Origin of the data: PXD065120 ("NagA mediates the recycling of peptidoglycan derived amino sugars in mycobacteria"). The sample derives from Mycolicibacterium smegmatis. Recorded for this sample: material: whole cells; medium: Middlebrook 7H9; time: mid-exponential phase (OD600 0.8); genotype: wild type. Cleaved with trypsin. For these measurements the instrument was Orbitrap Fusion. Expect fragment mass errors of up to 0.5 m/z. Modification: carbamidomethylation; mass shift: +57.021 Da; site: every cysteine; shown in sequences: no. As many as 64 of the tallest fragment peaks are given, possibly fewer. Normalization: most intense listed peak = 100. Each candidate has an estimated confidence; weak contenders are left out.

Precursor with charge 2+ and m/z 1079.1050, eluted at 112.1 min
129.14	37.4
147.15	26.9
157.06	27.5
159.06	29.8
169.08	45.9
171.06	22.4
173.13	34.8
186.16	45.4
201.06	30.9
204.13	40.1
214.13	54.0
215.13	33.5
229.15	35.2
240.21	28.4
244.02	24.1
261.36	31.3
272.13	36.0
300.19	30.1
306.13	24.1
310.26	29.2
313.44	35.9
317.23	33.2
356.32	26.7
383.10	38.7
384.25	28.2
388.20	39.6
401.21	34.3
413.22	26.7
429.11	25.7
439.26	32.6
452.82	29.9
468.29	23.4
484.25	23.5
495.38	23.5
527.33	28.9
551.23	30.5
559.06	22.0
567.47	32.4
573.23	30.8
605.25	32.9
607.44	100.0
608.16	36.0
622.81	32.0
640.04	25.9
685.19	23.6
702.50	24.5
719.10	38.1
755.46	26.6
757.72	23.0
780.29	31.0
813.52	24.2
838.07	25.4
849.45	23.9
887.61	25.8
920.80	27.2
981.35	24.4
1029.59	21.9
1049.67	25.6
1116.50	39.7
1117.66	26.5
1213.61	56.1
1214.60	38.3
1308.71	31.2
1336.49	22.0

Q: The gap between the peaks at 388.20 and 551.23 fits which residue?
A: The spacing comes out at 163.03. That corresponds to tyrosine (Y), residue mass 163.06.

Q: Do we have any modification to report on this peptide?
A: No modification to report.

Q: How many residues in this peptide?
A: 21 residues long.

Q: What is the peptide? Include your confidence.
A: NVVAAGLAERVEVQVAYAIGK
Reliability: almost certain

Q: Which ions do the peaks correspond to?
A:
129.14	y1-H2O
147.15	y1
186.16	a2
204.13	y2
214.13	b2
317.23	y3
356.32	a4
384.25	b4
388.20	y4
484.25	a6
495.38	b6-NH3
551.23	y5
607.44	b7-H2O
719.10	b14²⁺
849.45	y8
887.61	y17²⁺
1308.71	b13

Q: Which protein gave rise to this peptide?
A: S-adenosylmethionine synthase (metK, A0QWT3), residues 301 to 321.

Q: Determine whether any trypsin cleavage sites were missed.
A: The sequence shows 1: after R10.

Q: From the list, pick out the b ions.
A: b2, b4, b13 and b14.